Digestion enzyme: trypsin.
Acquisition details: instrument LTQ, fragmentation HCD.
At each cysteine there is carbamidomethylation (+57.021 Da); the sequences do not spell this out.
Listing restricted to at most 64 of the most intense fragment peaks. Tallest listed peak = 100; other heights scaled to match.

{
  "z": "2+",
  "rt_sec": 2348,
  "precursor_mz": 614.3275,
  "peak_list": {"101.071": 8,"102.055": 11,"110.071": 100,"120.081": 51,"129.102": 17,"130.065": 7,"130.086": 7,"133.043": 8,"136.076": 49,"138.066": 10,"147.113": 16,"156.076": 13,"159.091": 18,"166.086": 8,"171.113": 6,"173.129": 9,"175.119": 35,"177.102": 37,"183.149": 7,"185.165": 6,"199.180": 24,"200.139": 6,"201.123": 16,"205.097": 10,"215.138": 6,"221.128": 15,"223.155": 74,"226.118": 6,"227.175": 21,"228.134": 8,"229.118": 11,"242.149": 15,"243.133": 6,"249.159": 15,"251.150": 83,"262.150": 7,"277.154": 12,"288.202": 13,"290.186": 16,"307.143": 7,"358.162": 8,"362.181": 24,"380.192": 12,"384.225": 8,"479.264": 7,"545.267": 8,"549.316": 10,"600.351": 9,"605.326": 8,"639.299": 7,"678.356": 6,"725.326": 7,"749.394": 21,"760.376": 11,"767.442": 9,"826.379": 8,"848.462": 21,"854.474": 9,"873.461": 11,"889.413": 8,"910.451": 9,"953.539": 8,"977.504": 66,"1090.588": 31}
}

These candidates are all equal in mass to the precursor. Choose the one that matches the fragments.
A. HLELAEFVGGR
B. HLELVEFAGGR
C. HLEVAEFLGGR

C.

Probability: 0.99
Fragment ions: 110.071 (imm. H), 251.150 (b2), 223.155 (a2), 977.504 (y9), 120.081 (imm. F), 175.119 (y1), 1090.588 (y10), 362.181 (b3-H2O), 848.462 (y8), 749.394 (y7), 201.123 (int. EV-CO), 380.192 (b3), 102.055 (imm. E), 229.118 (int. EV), 549.316 (y5), 605.326 (precursor-H2O^2), 228.134 (int. LGG), 479.264 (b4), 171.113 (int. VA), 678.356 (y6), 215.138 (int. LE-CO), 243.133 (int. LE)